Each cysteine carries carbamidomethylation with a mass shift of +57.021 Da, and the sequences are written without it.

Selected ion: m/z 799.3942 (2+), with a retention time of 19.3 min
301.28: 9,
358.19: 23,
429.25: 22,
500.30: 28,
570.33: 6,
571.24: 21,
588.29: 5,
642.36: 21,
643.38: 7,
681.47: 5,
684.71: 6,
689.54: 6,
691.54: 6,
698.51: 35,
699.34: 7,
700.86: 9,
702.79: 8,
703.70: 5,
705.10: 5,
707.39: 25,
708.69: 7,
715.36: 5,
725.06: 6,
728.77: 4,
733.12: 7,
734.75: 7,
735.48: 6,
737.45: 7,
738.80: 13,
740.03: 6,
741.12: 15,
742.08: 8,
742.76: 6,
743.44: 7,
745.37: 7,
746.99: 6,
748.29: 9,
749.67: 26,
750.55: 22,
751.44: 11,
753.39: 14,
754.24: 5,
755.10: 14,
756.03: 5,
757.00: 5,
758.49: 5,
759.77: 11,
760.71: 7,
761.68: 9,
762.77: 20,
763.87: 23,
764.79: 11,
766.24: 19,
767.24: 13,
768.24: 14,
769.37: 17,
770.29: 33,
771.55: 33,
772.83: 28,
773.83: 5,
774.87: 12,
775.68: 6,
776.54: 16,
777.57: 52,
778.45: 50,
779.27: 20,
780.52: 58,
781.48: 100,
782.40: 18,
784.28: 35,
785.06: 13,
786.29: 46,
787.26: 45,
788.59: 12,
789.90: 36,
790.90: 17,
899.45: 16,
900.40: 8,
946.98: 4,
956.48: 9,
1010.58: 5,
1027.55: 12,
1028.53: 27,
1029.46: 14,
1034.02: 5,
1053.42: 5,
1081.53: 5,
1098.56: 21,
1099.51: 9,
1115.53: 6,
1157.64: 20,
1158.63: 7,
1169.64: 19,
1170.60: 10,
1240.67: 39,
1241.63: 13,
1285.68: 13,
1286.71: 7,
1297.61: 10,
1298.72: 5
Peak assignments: y(3)+ = 301.28 | y(4)+ = 358.19 | y(5)+ = 429.25 | y(6)+ = 500.30 | y(7)+ = 571.24 | y(8)+ = 642.36 | y(9)+ = 770.29 | y(10)+ = 899.45 | y(11)+ = 1028.53 | y(12)+ = 1157.64 | y(13)+ = 1285.68 | y(14)++ = 707.39 | b(5)+ = 570.33 | b(6)+ = 699.34 | b(8)+ = 956.48 | b(9)+ = 1027.55 | b(10)+ = 1098.56 | b(11)+ = 1169.64 | b(12)+ = 1240.67 | b(13)+ = 1297.61 | y(9)-NH3+ = 753.39 | y(14)-H2O++ = 698.51 | b(6)-H2O+ = 681.47 | b(10)-NH3+ = 1081.53 | precursor-H2O++ = 789.90 | y(9)-NH3+ M+1 = 754.24 | y(10)+ M+1 = 900.40 | y(11)+ M+1 = 1029.46 | b(10)+ M+1 = 1099.51 | y(12)+ M+1 = 1158.63 | b(11)+ M+1 = 1170.60 | b(12)+ M+1 = 1241.63 | y(13)+ M+1 = 1286.71 | b(13)+ M+1 = 1298.72
Top hit: IAQQEEEQAAAAGPGK
Certainty: 0.99
Modified residues: none
Calculated monoisotopic mass: 1596.7744 Da
Error: -0.3 ppm
Matched intensity: 36%
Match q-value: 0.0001
Protein: DUF7798 domain-containing protein (CHLRE_06g302850v5, A0A2K3DR72)
Species: Chlamydomonas reinhardtii
Measured neutral mass: 1596.774 Da
Order not fixed by the main ion series: I1-A2, P14-K16

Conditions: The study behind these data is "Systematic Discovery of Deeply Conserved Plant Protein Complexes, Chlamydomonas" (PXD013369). The analysed material came from Chlamydomonas reinhardtii. The sample: run type: fraction series; material: whole cells; fraction: 50. Protein cleavage by trypsin. Ions fragmented via CID. Expect fragment mass errors of up to 0.5 m/z.